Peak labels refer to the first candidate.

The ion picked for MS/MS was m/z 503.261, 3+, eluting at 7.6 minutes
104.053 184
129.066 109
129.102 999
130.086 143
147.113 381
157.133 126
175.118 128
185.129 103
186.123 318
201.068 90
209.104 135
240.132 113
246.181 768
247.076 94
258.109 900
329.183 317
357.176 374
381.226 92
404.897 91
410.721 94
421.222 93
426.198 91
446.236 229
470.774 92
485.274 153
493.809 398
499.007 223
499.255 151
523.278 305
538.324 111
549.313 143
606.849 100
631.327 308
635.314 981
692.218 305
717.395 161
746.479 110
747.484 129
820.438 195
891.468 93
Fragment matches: 147.113 -> y1, 717.395 -> y6, 209.104 -> b2, 129.102 -> y1-H2O, 130.086 -> y1-NH3
Interpretation: AHEHSKTPC(pam)SVIK, probability 35%

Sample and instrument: Source organism: Akkermansia muciniphila ATCC BAA-835. The sample: strain: MucT (ATCC BAA-835); material: cells; medium: basal medium; treatment: vehicle control; time: 12 h. Protease: trypsin. The instrument in this experiment was Orbitrap Exploris 480; ions were fragmented by HCD.